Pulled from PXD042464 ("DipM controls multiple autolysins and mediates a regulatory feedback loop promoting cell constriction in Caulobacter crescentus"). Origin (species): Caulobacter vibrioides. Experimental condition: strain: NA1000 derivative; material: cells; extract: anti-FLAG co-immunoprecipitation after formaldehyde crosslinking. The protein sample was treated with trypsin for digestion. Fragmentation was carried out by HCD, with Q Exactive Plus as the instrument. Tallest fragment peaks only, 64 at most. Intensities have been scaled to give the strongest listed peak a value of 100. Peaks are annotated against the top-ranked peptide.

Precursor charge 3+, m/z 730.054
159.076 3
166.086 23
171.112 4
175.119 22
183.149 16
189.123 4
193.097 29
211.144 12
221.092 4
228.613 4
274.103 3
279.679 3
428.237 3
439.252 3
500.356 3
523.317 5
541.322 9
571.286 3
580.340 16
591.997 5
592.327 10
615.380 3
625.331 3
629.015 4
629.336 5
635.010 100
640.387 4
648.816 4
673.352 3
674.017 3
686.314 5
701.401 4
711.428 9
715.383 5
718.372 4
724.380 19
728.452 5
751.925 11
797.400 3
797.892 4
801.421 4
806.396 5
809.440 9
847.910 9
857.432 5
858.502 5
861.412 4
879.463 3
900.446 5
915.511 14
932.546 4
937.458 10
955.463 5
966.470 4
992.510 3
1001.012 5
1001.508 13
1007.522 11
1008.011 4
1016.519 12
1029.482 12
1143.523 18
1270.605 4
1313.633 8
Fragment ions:
* 175.119 = y1 +R
* 279.679 = y4(2+) +LNR
* 728.452 = y6 +AV
* 932.546 = y8 +GF
* 523.317 = y9(2+) +L
* 580.340 = y10(2+) +N
* 701.401 = y12(2+) +LE
* 751.925 = y13(2+) +T
* 809.440 = y14(2+) +D
* 635.010 = y16(3+) +ER
* 673.352 = y17(3+) +D
* 171.112 = b2 +AV
* 571.286 = b5 +DER
* 686.314 = b6 +D
* 900.446 = b8 +TL
* 1029.482 = b9 +E
* 1143.523 = b10 +N
* 1313.633 = b12 +LG
* 1007.522 = b18(2+)
* 428.237 = y3-NH3
* 541.322 = y4-NH3
* 640.387 = y5-NH3
* 711.428 = y6-NH3
* 858.502 = y7-NH3
* 915.511 = y8-NH3
* 1001.012 = y17-NH3(2+)
* 648.816 = b12-NH3(2+)
* 724.380 = parent-NH3(3+)
* 1001.508 = y17-NH3(2+)+i
Proposed sequence: AVDERDTLENLGFAVLNRR
Match confidence: 99%
Modifications: none | Chemical formula: C93H154N30O31 | Monoisotopic mass: 2187.1396 Da | Explained intensity: 60% | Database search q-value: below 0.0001 | Taxon: Caulobacter vibrioides | Precursor neutral mass: 2187.140 Da | Residues whose order the peaks leave open: A1-V2, E4-R5, A14-V15, L16-R18